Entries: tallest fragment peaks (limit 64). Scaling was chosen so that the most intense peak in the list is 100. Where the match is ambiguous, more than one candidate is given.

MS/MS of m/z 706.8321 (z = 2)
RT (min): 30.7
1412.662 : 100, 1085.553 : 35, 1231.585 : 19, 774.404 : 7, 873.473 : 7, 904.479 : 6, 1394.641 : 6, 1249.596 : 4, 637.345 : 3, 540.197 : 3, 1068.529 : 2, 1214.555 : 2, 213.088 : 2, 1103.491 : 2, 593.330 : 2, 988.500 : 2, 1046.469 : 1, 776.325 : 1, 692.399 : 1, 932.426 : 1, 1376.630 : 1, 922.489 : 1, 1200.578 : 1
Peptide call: [Gln->pyro-Glu]-QTDPDVHRNGKY (confidence 99%)
Molecular formula: C60H89N19O21
Precursor mass error: +1.1 ppm
Bond coverage: 10 of 11
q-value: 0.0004
Taxon: Homo sapiens
Observed mass: 1411.650 Da
Peak identities: 1412.662 p, 1085.553 y9, 1231.585 b11, 774.404 y6, 873.473 y7, 637.345 y5, 540.197 b5, 1068.529 y9-NH3, 1214.555 b11-NH3, 213.088 b2, 1103.491 b10, 988.500 y8, 1046.469 b9, 776.325 b7, 932.426 b8, 1200.578 y10

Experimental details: Species of origin: Homo sapiens. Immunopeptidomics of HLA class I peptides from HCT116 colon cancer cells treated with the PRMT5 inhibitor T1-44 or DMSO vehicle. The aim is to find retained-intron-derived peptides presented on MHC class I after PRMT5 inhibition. Sample conditions: strain: HCT116; material: colon cancer cells. A protease was not used on the sample before the peptides were measured. Data were collected on Orbitrap Fusion Lumos.